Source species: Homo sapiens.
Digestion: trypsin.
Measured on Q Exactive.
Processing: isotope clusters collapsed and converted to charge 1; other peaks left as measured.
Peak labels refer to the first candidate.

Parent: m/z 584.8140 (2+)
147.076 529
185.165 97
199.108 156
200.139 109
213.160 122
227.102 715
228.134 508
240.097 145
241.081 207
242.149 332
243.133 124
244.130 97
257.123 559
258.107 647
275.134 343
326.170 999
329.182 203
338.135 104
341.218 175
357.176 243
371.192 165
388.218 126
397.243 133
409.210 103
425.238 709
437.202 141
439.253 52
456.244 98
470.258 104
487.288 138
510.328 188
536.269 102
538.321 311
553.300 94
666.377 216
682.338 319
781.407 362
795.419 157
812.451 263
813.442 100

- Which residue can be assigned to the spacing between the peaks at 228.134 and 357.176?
  A gap of 129.042 fits glutamate (E), residue mass 129.043.

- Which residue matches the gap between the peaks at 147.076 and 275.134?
  The step is 128.058; glutamine (Q) has residue mass 128.059 and matches it.

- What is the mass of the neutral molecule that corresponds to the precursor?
  1167.613 Da, obtained as 2 × (m/z − 1.00728).

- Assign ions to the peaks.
  147.08 → y1
275.13 → y2
388.22 → y3
487.29 → y4
812.45 → y7
228.13 → b3
357.18 → b4
682.34 → b7
781.41 → b8
257.12 → y2-H2O
258.11 → y2-NH3
371.19 → y3-NH3
470.26 → y4-NH3
795.42 → y7-NH3
200.14 → a3
329.18 → a4
326.17 → PEV internal
341.22 → VLQ internal
425.24 → PEVV internal
538.32 → PEVVL internal
666.38 → PEVVLQ internal

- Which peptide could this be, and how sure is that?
  GGLEPEVVLQQ
Reliability: 99%